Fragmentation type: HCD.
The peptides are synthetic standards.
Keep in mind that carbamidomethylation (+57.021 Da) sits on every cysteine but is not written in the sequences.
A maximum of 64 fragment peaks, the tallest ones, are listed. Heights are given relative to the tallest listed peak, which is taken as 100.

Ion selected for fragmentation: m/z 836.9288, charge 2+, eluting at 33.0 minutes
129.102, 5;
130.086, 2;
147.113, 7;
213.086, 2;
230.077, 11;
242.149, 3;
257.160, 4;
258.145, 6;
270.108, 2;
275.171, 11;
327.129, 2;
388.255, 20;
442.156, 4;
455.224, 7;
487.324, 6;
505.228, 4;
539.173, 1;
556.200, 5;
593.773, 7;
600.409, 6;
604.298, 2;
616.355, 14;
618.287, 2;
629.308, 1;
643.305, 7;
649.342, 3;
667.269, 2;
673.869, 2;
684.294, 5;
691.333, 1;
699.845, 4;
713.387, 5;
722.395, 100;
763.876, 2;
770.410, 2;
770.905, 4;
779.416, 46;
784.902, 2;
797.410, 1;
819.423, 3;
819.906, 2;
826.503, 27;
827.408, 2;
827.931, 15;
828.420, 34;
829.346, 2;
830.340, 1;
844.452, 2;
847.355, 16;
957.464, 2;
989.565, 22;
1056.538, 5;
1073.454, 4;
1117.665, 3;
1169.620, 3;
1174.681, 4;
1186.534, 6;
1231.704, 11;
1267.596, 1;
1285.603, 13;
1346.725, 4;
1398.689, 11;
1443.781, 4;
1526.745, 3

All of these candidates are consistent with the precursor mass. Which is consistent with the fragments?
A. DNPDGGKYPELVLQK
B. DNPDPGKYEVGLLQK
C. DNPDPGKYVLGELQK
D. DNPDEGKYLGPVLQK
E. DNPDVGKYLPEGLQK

DNPDGGKYPELVLQK, labeled A. b and y ions matched: 31 for A, 19 for B, 19 for C, 22 for D and 19 for E.

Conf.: very high
Annotated peaks: 722.395 y13(2+), 779.416 y14(2+), 828.420 precursor-NH3(2+), 826.503 y7, 989.565 y8, 388.255 y3, 847.355 b8, 827.931 precursor-H2O(2+), 616.355 y11(2+), 1285.603 b12, 1398.689 b13, 275.171 y2, 230.077 b2, 1231.704 y11, 455.224 internal PDGGK, 593.773 b11(2+), 643.305 b12(2+), 147.113 y1, 487.324 y4, 258.145 y2-NH3, 600.409 y5, 1186.534 b11, 713.387 y13-H2O(2+), 129.102 y1-H2O, 556.200 b6, 684.294 b7, 1443.781 y13, 1174.681 y10, 770.905 y14-NH3(2+), 257.160 y2-H2O, 1073.454 b10, 699.845 b13(2+), 1346.725 y12, 442.156 b4, 1117.665 y9, 1526.745 b14, 242.149 internal LQ, 829.346 b8-H2O, 327.129 b3, 618.287 internal PDGGKY, 213.086 internal PD, 673.869 y12(2+), 763.876 b14(2+), 667.269 b7-NH3, 770.410 y14-H2O(2+), 270.108 internal PDG, 130.086 y1-NH3, 1267.596 b12-H2O, 539.173 b6-NH3, 691.333 b13-NH3(2+)